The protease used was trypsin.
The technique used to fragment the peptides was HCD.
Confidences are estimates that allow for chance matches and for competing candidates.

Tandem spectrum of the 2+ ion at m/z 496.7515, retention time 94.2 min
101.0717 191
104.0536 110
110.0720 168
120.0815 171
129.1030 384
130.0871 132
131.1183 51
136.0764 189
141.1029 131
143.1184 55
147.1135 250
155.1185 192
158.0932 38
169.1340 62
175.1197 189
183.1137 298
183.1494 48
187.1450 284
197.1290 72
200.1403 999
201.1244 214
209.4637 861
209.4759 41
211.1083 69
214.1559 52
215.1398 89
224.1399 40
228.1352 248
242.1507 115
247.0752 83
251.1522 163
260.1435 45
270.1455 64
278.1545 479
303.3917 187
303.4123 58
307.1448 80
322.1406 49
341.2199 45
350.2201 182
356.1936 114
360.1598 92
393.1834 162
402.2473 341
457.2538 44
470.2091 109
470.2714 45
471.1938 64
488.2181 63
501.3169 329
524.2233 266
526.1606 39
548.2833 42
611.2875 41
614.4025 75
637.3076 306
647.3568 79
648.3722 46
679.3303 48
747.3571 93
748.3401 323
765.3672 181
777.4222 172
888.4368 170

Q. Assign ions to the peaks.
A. 147.1135: y1 +K, 278.1545: y2 +M, 393.1834: y3 +D, 524.2233: y4 +M, 637.3076: y5 +I, 765.3672: y6 +Q, 228.1352: b2 +NL, 356.1936: b3 +Q, 129.1030: y1-H2O, 130.0871: y1-NH3, 260.1435: y2-H2O, 747.3571: y6-H2O, 748.3401: y6-NH3, 211.1083: b2-NH3, 200.1403: a2, 360.1598: int(IMD), 488.2181: int(QIMD), 101.0717: immonium Q, 104.0536: immonium M

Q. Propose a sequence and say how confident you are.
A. NLQIMDMK 0.99

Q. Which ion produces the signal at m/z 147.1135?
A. m/z 147.1135 is assigned as y1, that is, the last residue (K), charge 1+.

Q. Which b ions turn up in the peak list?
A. b2 and b3.

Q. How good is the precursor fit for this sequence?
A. The m/z calculates to 496.7488, so the error is +5.4 ppm.